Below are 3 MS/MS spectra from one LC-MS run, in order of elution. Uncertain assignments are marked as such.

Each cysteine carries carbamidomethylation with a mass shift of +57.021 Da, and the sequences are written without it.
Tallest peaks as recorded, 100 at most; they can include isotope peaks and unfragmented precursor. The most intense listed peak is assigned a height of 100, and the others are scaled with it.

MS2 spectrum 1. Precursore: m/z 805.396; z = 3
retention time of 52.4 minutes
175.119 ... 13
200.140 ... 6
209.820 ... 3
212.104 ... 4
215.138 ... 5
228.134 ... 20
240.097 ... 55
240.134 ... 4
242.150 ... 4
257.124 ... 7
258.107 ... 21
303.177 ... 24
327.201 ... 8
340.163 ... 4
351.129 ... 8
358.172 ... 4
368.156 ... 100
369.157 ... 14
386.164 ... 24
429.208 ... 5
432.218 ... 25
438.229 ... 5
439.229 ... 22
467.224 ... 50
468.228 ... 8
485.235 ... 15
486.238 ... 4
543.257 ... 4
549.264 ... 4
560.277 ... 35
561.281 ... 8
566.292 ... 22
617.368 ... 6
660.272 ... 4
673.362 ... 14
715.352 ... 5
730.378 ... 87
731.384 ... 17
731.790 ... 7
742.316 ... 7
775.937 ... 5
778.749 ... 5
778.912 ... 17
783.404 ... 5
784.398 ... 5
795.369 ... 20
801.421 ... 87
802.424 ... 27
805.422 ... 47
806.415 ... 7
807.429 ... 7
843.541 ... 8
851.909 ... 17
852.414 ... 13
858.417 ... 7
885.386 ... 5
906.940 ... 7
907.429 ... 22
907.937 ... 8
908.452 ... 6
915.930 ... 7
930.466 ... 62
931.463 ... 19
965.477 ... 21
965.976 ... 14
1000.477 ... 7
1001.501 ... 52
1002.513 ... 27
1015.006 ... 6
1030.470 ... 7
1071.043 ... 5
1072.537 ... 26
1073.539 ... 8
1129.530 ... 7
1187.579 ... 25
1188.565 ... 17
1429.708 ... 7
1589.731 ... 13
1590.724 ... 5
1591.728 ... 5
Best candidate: EQQVVQLCK[GG]DAAEAGLQEQR - 99%
PTMs: a diglycine remnant of ubiquitin on K9 | Calculated monoisotopic mass: 2413.1656 Da | Termini: one end was not made by the enzyme | Residues whose order the peaks leave open: E1-Q2, K9-D10
Peak annotations:
175.119  y(1)
200.140  int(QV-28)
228.134  int(QV)
240.097  b(2)-18
242.150  int(QL)
257.124  int(QQ)
258.107  b(2)
303.177  y(2)
327.201  int(QVV)
358.172  a(3)
368.156  b(3)-18
369.157  b(3)-18 isotope
386.164  b(3)
429.208  int(K[GG]DA)
432.218  y(3)
467.224  b(4)-18
468.228  b(4)-18 isotope
485.235  b(4)
486.238  b(4) isotope
543.257  y(4)-17
560.277  y(4)
561.281  y(4) isotope
566.292  b(5)-18
673.362  y(5)
715.352  y(12)(2+)
730.378  y(6)
731.384  y(6) isotope
783.404  y(7)-18
784.398  y(7)-17
795.369  y(13)(2+)
801.421  y(7)
802.424  y(7) isotope
807.429  b(7)-18
851.909  y(14)(2+)
852.414  y(14)(2+) isotope
906.940  y(15)-18(2+)
907.429  y(15)-17(2+)
907.937  y(15)-17(2+) isotope
915.930  y(15)(2+)
930.466  y(8)
931.463  y(8) isotope
965.477  y(16)(2+)
965.976  y(16)(2+) isotope
1001.501  y(9)
1002.513  y(9) isotope
1015.006  y(17)(2+)
1072.537  y(10)
1073.539  y(10) isotope
1429.708  y(12)
1589.731  y(13)
1590.724  y(13) isotope
1591.728  y(13) 2nd isotope

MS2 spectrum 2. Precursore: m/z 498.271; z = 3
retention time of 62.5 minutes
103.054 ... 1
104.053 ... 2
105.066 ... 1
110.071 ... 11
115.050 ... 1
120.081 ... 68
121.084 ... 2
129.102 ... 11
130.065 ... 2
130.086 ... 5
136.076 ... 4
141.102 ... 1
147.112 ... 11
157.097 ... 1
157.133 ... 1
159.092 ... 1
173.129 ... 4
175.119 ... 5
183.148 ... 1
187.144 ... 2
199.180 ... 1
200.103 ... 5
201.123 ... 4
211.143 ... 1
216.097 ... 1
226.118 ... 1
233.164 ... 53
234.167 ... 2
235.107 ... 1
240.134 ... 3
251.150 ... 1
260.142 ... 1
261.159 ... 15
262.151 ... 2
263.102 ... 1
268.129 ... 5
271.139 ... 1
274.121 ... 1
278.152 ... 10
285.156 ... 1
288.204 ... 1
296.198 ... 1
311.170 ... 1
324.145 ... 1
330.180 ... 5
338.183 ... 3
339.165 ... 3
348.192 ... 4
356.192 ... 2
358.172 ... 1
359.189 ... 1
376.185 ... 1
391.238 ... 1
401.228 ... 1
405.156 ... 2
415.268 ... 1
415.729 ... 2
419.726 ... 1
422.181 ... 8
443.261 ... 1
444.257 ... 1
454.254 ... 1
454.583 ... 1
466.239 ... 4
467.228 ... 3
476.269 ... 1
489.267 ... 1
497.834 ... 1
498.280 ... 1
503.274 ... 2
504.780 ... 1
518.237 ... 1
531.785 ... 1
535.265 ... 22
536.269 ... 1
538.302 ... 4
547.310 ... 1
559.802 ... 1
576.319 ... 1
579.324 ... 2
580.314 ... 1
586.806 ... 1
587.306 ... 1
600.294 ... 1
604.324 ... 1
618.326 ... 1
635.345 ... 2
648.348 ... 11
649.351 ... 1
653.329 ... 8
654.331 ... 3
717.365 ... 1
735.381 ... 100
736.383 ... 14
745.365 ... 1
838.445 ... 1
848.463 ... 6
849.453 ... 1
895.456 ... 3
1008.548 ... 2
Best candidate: QGVAQLK[GG]DFIMK via the M+1 peak - 99%
PTMs: a diglycine remnant of ubiquitin on K7 | Calculated monoisotopic mass: 1490.7915 Da | Residues whose order the peaks leave open: Q1-V3
Peak annotations:
104.053  immonium M
120.081  immonium F
121.084  immonium F isotope
129.102  y(1)-18
130.086  y(1)-17
147.112  y(1)
260.142  y(2)-18
268.129  b(3)-17
278.152  y(2)
285.156  b(3)
338.183  b(4)-18
339.165  b(4)-17
356.192  b(4)
376.185  int(DFI)
391.238  y(3)
466.239  b(5)-18
467.228  b(5)-17
504.780  y(7)(2+)
538.302  y(4)
559.802  y(8)-18(2+)
579.324  b(6)-18
580.314  b(6)-17
604.324  y(9)(2+)
618.326  int(LK[GG]DF)
653.329  y(5)
654.331  y(5) isotope
895.456  y(6)
1008.548  y(7)

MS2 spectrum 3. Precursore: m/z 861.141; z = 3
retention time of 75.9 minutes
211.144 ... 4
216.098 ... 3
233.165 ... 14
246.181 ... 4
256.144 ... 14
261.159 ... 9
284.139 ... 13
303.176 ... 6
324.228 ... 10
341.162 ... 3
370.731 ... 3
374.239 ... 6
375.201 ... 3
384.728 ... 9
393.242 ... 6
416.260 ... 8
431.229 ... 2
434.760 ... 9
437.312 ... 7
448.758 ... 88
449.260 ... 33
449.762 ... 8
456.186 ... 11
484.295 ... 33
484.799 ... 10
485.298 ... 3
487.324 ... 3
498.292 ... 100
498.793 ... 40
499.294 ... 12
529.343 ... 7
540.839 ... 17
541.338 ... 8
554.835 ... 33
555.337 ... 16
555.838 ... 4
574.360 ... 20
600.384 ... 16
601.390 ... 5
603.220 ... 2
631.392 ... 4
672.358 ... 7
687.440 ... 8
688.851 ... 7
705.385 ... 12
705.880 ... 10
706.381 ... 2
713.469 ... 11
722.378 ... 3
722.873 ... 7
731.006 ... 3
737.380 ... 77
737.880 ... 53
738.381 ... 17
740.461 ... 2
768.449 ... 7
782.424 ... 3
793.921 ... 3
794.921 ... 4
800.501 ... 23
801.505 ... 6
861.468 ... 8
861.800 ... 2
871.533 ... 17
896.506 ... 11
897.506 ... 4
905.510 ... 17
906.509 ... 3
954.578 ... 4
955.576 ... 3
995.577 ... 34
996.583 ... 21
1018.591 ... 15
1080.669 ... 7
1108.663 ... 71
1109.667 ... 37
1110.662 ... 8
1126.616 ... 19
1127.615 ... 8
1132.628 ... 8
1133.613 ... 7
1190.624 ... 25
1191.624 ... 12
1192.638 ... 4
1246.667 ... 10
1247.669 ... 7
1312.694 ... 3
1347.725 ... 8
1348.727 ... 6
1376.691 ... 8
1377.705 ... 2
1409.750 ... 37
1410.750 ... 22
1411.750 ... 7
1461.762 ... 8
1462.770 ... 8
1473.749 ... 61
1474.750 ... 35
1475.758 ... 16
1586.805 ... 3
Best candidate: unknown

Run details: Sampled organism(s): Mus musculus. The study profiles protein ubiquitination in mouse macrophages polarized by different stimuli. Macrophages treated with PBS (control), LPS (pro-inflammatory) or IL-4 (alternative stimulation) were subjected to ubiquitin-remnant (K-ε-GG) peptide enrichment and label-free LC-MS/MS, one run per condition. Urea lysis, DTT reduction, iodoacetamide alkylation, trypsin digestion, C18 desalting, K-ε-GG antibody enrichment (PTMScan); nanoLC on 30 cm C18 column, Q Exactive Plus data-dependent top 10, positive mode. The sample: material: macrophages; treatment: lipopolysaccharide; extract: K-ε-GG ubiquitin remnant peptide enrichment. Enzymatic digestion was performed using trypsin. The technique used to fragment the peptides was HCD.